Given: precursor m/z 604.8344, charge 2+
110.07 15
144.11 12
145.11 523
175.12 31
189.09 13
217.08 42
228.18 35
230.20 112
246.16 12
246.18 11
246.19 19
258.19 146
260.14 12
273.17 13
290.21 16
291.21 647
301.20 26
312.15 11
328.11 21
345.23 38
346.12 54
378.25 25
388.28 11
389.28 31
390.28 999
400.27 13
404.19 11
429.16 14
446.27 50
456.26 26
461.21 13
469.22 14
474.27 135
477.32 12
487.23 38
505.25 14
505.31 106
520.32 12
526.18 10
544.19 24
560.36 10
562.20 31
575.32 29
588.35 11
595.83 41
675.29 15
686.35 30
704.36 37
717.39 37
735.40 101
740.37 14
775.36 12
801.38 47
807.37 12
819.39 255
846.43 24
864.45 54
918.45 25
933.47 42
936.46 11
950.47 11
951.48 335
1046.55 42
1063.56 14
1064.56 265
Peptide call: [+144.1021]-ISEETDVK[+144.1021] [0.99]
Chemical formula: C46[13C]6H89N11[15N]2O19
Theoretical neutral mass: 1207.6540 Da
Error: +0.2 ppm
Organism: Mus musculus
Precursor neutral mass: 1207.654 Da
Residues the ladder does not order: E4-T5
Annotated peaks:
291.21 → y1
390.28 → y2
505.31 → y3
735.40 → y5
864.45 → y6
951.48 → y7
258.19 → b1
345.23 → b2
474.27 → b3
704.36 → b5
819.39 → b6
918.45 → b7
588.35 → y4-H2O
717.39 → y5-H2O
846.43 → y6-H2O
933.47 → y7-H2O
456.26 → b3-H2O
686.35 → b5-H2O
801.38 → b6-H2O
230.20 → a1
446.27 → a3
595.83 → p-H2O²⁺
189.09 → SE-CO internal
217.08 → SE internal
328.11 → SEE-H2O internal
346.12 → SEE internal
145.11 → cleaved tag

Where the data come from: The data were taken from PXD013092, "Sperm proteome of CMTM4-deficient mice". Organism: Mus musculus. The sample: material: sperm; itraq mix: Cmtm4 knockout and wild type. For digestion, trypsin was used. Spectra from Q Exactive.